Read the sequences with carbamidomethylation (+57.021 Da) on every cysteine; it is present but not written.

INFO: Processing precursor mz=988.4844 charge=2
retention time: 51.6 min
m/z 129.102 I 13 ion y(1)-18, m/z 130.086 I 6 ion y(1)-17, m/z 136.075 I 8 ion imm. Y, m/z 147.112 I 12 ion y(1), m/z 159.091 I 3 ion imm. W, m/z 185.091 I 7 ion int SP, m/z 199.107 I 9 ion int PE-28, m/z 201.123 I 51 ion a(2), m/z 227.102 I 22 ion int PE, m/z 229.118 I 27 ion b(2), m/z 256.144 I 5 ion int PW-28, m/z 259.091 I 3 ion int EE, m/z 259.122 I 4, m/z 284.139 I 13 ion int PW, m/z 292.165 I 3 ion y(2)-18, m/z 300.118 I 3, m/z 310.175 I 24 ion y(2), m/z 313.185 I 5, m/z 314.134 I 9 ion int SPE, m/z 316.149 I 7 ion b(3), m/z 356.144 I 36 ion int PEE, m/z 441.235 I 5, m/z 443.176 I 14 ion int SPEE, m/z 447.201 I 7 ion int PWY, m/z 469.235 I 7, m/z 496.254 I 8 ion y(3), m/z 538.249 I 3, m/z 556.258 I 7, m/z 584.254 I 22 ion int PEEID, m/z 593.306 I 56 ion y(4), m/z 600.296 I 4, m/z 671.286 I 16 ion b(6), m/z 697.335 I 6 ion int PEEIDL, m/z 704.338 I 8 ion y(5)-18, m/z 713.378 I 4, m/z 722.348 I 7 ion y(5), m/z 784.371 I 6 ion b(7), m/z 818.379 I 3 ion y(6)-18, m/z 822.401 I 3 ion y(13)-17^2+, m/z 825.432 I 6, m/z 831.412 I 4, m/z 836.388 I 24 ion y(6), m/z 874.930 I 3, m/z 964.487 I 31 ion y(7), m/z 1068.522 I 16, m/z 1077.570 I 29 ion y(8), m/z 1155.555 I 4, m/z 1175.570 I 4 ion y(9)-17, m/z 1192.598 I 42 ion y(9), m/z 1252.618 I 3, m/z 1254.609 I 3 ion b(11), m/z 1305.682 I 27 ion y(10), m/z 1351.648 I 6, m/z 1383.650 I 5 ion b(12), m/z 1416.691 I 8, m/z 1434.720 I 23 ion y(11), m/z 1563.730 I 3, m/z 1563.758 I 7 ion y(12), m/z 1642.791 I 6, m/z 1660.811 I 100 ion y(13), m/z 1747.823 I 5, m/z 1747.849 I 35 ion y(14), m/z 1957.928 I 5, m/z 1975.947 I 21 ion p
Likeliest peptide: DISPEEIDLKNEPWYK
Confidence: confident, 99%
PTMs: none
Chemical formula: C90H134N20O30
Calculated mass: 1974.9575 Da
Matched intensity: 87%
Backbone bonds with an ion: 14 of 15
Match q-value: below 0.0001
Organism: Mus musculus
Residues whose order the peaks leave open: D1-I2

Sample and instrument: Taxonomy: Mus musculus. The sample: material: heart. Proteins were subjected to digestion with trypsin. Spectra were acquired on Q Exactive.